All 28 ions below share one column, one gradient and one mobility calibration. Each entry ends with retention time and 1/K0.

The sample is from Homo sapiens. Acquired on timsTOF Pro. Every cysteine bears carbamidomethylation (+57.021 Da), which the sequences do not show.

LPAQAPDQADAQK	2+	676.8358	26.6	0.981
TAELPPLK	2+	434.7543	38.8	0.790
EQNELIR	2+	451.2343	23.9	0.839
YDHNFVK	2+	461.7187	18.9	0.814
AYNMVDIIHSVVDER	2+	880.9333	83.0	1.108
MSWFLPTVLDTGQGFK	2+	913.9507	100.0	1.120
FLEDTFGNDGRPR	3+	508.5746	43.4	0.833
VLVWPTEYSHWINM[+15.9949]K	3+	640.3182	74.0	0.908
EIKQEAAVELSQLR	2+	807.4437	66.1	1.081
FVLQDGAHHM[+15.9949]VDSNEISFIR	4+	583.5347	58.8	0.919
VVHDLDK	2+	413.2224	4.6	0.772
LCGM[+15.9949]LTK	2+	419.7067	19.0	0.769
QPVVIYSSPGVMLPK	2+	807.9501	68.0	1.058
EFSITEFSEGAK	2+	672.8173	62.0	0.974
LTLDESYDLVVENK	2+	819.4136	69.3	1.074
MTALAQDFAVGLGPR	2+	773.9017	72.6	1.039
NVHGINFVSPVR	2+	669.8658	46.2	0.973
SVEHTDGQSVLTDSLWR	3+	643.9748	58.7	0.862
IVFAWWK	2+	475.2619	76.3	0.801
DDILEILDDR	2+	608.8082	83.4	0.913
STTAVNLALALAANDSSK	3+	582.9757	74.0	0.921
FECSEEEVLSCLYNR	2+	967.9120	70.0	1.128
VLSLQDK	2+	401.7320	28.0	0.766
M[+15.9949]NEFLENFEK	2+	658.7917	56.4	0.957
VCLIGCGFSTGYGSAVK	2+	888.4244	63.7	1.117
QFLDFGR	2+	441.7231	55.6	0.805
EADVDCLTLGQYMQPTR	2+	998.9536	68.5	1.158
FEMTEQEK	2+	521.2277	26.2	0.852